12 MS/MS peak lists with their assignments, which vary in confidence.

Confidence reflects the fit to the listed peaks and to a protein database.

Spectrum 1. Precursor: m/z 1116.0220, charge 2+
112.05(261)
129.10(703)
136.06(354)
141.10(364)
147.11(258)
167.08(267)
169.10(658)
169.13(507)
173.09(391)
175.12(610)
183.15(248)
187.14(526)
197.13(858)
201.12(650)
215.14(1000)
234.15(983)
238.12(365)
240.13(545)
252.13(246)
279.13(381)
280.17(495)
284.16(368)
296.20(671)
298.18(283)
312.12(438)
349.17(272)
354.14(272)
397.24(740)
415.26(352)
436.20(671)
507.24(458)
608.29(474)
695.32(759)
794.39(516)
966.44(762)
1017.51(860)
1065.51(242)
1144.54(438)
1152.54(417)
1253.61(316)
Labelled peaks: 147.11 (y1 +K); 234.15 (y2 +S); 349.17 (y3 +D); 436.20 (y4 +S); 507.24 (y5 +A); 608.29 (y6 +T); 695.32 (y7 +S); 794.39 (y8 +V); 966.44 (y10 +GD); 1065.51 (y11 +V); 1152.54 (y12 +S); 215.14 (b2 +LT); 415.26 (b4 +VT); 129.10 (y1-H2O); 197.13 (b2-H2O); 296.20 (b3-H2O); 397.24 (b4-H2O); 187.14 (a2); 141.10 (int. PA-CO); 169.10 (int. PA); 173.09 (int. AT); 201.12 (int. TV)
Best candidate: LTVTLDS(+79.97)PATSVGDVSTASDSK
ID confidence: 98%
Organism: Neurospora crassa

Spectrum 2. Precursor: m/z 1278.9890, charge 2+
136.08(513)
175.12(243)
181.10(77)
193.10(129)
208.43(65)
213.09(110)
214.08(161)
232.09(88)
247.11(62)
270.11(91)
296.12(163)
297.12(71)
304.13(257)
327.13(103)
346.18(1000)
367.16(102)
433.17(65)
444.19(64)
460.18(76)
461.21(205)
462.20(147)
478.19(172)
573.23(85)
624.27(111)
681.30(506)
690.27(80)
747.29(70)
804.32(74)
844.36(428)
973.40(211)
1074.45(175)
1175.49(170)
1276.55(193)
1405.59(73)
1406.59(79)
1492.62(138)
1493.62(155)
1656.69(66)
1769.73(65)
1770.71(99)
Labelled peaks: 175.12 (y1 +R); 346.18 (y3 +GN); 461.21 (y4 +D); 624.27 (y5 +Y); 681.30 (y6 +G); 844.36 (y7 +Y); 973.40 (y8 +E); 1074.45 (y9 +T); 1175.49 (y10 +T); 1276.55 (y11 +T); 1405.59 (y12 +E); 1492.62 (y13 +S); 1769.73 (y16 +GGY); 232.09 (b3 +SSG); 444.19 (y4-NH3); 214.08 (b3-H2O); 478.19 (b5-H3PO4); 747.29 (b8-H3PO4); 804.32 (b9-H3PO4); 213.09 (int. PD); 270.11 (int. PDG); 327.13 (int. PDGG); 136.08 (Imm-Y); 1406.59 (y12 isotope); 1493.62 (y13 isotope)
Best candidate: SSGYT(+79.97)PDGGYSETTTEYGYDGNR
ID confidence: 95%
Organism: Neurospora crassa

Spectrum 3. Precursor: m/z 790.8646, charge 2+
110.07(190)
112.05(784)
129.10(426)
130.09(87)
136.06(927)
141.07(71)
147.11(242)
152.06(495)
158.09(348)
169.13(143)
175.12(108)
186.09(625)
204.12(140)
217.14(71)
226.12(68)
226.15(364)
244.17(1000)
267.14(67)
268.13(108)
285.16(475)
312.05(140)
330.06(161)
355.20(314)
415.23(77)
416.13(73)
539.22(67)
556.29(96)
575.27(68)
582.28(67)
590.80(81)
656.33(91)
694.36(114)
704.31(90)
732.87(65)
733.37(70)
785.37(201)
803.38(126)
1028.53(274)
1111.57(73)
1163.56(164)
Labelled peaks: 147.11 (y1 +K); 244.17 (y2 +P); 575.27 (y5 +SDE); 704.31 (y6 +E); 803.38 (y7 +V); 1028.53 (y9 +PK); 186.09 (b2 +NA); 285.16 (b3 +V); 129.10 (y1-H2O); 130.09 (y1-NH3); 226.15 (y2-H2O); 355.20 (y3-H2O); 785.37 (y7-H2O); 1111.57 (y10-H3PO4); 556.29 (y10-H3PO4++); 267.14 (b3-H2O); 268.13 (b3-NH3); 158.09 (a2); 656.33 (int. PKVESD)
Best candidate: NAVST(+79.97)PKVESDEPK
ID confidence: 95%
Organism: Neurospora crassa

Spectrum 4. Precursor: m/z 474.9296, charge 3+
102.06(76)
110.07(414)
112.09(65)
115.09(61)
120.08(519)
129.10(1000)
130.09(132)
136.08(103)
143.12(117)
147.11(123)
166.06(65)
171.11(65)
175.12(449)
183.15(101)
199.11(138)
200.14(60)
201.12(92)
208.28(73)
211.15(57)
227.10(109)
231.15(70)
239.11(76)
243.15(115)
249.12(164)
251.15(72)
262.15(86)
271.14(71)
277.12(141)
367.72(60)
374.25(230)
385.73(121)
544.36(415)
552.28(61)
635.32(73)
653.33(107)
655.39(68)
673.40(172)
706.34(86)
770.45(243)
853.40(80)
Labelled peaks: 175.12 (y1 +R); 374.25 (y3 +AK); 544.36 (y5 +GI); 673.40 (y6 +E); 770.45 (y7 +P); 385.73 (y7++); 653.33 (b5); 655.39 (y6-H2O); 635.32 (b5-H2O); 102.06 (Imm-E); 112.09 (Imm-R-NH3); 120.08 (Imm-F)
Best candidate: KFEFTPEGIAKR
ID confidence: 99%
Organism: Neurospora crassa

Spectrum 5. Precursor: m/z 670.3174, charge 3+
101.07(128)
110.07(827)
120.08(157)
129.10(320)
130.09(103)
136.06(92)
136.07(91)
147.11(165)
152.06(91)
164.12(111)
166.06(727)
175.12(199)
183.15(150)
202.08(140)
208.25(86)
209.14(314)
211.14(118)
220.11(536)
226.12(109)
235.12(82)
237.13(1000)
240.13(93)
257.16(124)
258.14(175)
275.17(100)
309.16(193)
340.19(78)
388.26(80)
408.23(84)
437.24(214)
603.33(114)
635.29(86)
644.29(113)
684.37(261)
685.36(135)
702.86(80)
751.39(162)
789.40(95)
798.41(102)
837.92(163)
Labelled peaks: 147.11 (y1 +K); 275.17 (y2 +Q); 388.26 (y3 +I); 237.13 (b2 +VH); 129.10 (y1-H2O); 130.09 (y1-NH3); 257.16 (y2-H2O); 258.14 (y2-NH3); 789.40 (y14-H3PO4++); 837.92 (y15-H3PO4++); 209.14 (a2); 340.19 (int. PLE); 437.24 (int. PPLE); 101.07 (Imm-Q); 110.07 (Imm-H)
Best candidate: VHPPLEPSHES(+79.97)TTEIQK
ID confidence: 30%
Runners-up: VHPPLEPS(+79.97)HESTTEIQK - 30%; VHPPLEPSHEST(+79.97)TEIQK - 20%; VHPPLEPSHESTT(+79.97)EIQK - 10%
The fragments leave the site open.
Organism: Neurospora crassa

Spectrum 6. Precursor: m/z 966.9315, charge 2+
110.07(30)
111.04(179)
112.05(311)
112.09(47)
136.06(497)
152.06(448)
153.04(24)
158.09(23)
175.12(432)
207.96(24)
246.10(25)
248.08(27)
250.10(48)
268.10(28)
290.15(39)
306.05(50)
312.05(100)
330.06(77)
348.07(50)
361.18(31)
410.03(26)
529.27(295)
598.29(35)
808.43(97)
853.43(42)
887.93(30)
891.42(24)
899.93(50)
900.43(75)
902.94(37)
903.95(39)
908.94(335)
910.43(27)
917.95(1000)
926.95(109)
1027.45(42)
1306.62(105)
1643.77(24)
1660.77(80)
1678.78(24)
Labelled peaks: 175.12 (y1 +R); 290.15 (y2 +D); 361.18 (y3 +A); 529.27 (y5 +PA); 1027.45 (b10); 158.09 (y1-NH3); 598.29 (y6-H3PO4); 808.43 (y8-H3PO4); 1306.62 (b13-H3PO4); 1660.77 (b17-H3PO4); 917.95 (parent-H3PO4++); 110.07 (Imm-H); 112.09 (Imm-R-NH3)
Best candidate: ESSAQGHSSRPIS(+79.97)PAADR
ID confidence: 90%
Organism: Neurospora crassa

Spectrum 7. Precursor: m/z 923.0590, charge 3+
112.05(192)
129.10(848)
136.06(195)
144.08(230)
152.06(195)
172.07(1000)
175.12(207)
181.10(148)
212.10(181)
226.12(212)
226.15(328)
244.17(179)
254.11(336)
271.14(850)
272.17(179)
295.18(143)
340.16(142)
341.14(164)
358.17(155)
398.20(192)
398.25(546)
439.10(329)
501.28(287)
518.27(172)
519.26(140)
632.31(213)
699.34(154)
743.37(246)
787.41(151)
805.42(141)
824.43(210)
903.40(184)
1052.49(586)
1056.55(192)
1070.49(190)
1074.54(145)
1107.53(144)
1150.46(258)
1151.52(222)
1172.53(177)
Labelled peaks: 175.12 (y1 +R); 518.27 (y5); 632.31 (y6 +N); 172.07 (b2 +NG); 271.14 (b3 +V); 358.17 (b4 +S); 1070.49 (y11-H3PO4); 1150.46 (y11-H2O); 254.11 (b3-NH3); 340.16 (b4-H2O); 341.14 (b4-NH3); 144.08 (a2)
Best candidate: NGVSPTT(+79.97)GANYTEKVPS(+79.97)NGTNGAQSR
ID confidence: 15%
Runners-up: NGVSPTTGANYT(+79.97)EKVPS(+79.97)NGTNGAQSR - 15%; NGVSPTTGANYTEKVPS(+79.97)NGT(+79.97)NGAQSR - 15%; NGVSPT(+79.97)TGANYTEKVPS(+79.97)NGTNGAQSR - 10%; other - 45%
The fragments leave the site open.

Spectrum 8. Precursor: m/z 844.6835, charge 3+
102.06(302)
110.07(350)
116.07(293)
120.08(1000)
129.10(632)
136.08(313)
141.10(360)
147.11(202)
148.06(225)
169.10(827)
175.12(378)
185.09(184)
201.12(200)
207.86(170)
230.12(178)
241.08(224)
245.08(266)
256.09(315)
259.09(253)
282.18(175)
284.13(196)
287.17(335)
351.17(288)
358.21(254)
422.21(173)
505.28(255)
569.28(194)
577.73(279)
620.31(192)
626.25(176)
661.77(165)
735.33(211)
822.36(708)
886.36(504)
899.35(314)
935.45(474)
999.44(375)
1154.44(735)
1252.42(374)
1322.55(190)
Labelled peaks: 147.11 (y1 +K); 351.17 (y3 +GM(+15.99)); 422.21 (y4 +A); 569.28 (y5 +F); 886.36 (y8 +SDD); 999.44 (y9 +L); 1252.42 (b10); 129.10 (y1-H2O); 287.17 (y3-CH4SO); 358.21 (y4-CH4SO); 505.28 (y5-CH4SO); 620.31 (y6-CH4SO); 735.33 (y7-CH4SO); 822.36 (y8-CH4SO); 935.45 (y9-CH4SO); 256.09 (b3-H3PO4); 1154.44 (b10-H3PO4); 577.73 (b10-H3PO4++); 626.25 (b11-H3PO4++); 661.77 (b12-H3PO4++); 282.18 (int. PAI); 284.13 (int. ADP); 120.08 (Imm-F); 136.08 (Imm-Y)
Best candidate: S(+79.97)ADYDRYDADPAILSDDFAGM(+15.99)K
ID confidence: 90%
Organism: Neurospora crassa

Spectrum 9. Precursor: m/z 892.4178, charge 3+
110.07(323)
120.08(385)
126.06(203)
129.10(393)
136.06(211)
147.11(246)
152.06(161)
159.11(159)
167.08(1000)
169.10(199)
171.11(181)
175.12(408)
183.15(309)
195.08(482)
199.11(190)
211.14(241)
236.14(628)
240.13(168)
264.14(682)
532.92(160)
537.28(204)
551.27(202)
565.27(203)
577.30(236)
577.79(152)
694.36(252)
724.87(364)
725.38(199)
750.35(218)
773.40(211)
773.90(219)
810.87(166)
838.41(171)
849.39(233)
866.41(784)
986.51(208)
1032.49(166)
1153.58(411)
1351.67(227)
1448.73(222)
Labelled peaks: 147.11 (y1 +K); 1153.58 (y11); 577.30 (y11++); 1351.67 (y13 +PT); 1448.73 (y14 +P); 724.87 (y14++); 773.40 (y15++ +P); 537.28 (b5); 866.41 (b9); 129.10 (y1-H2O); 849.39 (b9-NH3); 1032.49 (b11-H3PO4); 565.27 (b12-H3PO4++); 838.41 (a9); 110.07 (Imm-H); 773.90 (y15++ isotope)
Best candidate: LSAHQSNGAPS(+79.97)PPPTPAC(+57.02)SGHQLGVK
ID confidence: 90%
Organism: Neurospora crassa

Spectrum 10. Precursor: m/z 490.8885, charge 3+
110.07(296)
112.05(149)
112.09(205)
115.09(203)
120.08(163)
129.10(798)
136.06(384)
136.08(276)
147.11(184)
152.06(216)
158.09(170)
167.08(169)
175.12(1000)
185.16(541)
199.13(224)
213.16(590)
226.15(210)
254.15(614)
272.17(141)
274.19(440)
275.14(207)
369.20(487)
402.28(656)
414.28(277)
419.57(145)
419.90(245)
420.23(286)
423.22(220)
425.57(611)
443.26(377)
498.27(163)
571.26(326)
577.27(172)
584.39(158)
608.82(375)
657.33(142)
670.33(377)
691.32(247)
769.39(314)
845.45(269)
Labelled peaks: 175.12 (y1 +R); 274.19 (y2 +V); 402.28 (y3 +K); 158.09 (y1-NH3); 584.39 (y5-H3PO4); 577.27 (b5-H3PO4); 691.32 (b6-H3PO4); 112.09 (Imm-R-NH3); 136.08 (Imm-Y)
Best candidate: RTYSS(+79.97)NS(+79.97)IKVR
ID confidence: 45%
Runners-up: RTYS(+79.97)SNS(+79.97)IKVR - 45%; RT(+79.97)YSSNS(+79.97)IKVR - 10%
The fragments leave the site open.
Organism: Neurospora crassa

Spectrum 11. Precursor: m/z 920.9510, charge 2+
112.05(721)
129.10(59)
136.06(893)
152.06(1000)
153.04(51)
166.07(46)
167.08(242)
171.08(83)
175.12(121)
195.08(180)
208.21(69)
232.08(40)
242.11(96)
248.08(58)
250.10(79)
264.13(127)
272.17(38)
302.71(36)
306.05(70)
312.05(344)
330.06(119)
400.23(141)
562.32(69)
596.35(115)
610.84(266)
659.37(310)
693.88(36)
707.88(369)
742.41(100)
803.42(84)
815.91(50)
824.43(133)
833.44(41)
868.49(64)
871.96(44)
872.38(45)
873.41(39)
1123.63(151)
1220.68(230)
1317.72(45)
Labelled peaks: 175.12 (y1 +R); 400.23 (y3 +PQ); 596.35 (y5 +PV); 868.49 (y8 +GSK); 1123.63 (y11 +PSA); 562.32 (y11++); 1220.68 (y12 +P); 610.84 (y12++); 1317.72 (y13 +P); 659.37 (y13++); 693.88 (y14-H3PO4++); 742.41 (y15-H3PO4++); 171.08 (b2-H2O); 242.11 (b3-H2O); 871.96 (parent-H3PO4++)
Best candidate: STAPS(+79.97)PPPSAGSKPVPQR
ID confidence: 90%
Runners-up: S(+79.97)TAPSPPPSAGSKPVPQR - 5%
The fragments leave the site open.
Organism: Neurospora crassa

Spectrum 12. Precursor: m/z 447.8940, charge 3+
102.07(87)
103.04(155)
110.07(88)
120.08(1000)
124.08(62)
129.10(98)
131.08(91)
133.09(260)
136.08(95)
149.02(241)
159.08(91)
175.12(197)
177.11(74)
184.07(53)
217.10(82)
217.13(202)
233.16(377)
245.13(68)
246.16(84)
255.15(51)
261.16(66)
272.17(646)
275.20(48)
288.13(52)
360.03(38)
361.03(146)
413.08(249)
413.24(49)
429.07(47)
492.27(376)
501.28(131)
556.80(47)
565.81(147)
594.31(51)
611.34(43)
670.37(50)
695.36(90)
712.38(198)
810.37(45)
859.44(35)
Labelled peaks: 175.12 (y1 +R); 272.17 (y2 +P); 810.37 (y7); 261.16 (b2 +LF); 255.15 (y2-NH3); 611.34 (y6-H3PO4); 712.38 (y7-H3PO4); 413.24 (y8-H3PO4++); 492.27 (y10-H3PO4++); 565.81 (y11-H3PO4++); 233.16 (a2); 131.08 (int. SA-CO); 159.08 (int. SA); 120.08 (Imm-F)
Best candidate: LFSALTGGRS(+79.97)PR
ID confidence: 98%
Organism: Neurospora crassa

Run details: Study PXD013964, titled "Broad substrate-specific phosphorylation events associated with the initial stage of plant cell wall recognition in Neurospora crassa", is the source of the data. In terms of species, the sample is from Neurospora crassa. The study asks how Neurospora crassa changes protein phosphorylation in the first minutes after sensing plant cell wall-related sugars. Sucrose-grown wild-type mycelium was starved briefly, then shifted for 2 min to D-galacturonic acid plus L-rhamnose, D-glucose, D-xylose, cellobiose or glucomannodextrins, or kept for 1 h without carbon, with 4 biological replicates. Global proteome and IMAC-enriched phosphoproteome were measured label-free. The proteins underwent trypsin digestion. The measurements were made on Q Exactive.